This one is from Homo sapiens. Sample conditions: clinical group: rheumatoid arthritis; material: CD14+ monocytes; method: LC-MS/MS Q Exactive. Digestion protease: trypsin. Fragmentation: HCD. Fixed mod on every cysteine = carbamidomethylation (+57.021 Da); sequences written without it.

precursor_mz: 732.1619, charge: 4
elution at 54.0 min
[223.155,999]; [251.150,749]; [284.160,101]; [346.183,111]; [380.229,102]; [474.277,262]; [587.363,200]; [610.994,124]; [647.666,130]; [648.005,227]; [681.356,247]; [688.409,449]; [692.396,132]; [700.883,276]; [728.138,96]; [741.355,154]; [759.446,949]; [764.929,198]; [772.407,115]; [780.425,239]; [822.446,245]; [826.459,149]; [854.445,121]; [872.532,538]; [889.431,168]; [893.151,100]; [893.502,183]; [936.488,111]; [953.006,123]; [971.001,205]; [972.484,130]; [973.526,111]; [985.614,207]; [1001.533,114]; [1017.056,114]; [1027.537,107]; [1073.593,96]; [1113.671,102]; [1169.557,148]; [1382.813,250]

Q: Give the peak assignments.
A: [(346.183, "y3 +NGR"), (474.277, "y4 +K"), (587.363, "y5 +L"), (688.409, "y6 +T"), (759.446, "y7 +A"), (380.229, "y7²⁺"), (872.532, "y8 +I"), (985.614, "y9 +L"), (1113.671, "y10 +Q"), (1382.813, "y13 +PTA"), (953.006, "y18²⁺"), (1017.056, "y19²⁺ +K"), (1073.593, "y20²⁺ +I"), (251.150, "b2 +HI"), (681.356, "b6"), (780.425, "b7 +V"), (893.502, "b8 +I"), (692.396, "b13²⁺"), (772.407, "b14²⁺ +C"), (971.001, "b18²⁺"), (647.666, "b18³⁺"), (1027.537, "b19²⁺ +L"), (223.155, "a2"), (648.005, "b18³⁺ M+1")]

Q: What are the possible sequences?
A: HITSLEVIKAGPHCPTAQLIATLKNGR
Probability correct: 0.90

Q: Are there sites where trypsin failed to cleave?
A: The enzyme failed to cut after K9 and K24, giving a count of 2.

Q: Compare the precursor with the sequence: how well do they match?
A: Referenced to the computed m/z of 732.1577, the error is +5.7 ppm.

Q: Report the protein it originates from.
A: Platelet factor 4 variant (PF4V1, P10720), residues 57 to 83 (other genes whose proteins hold it: 1).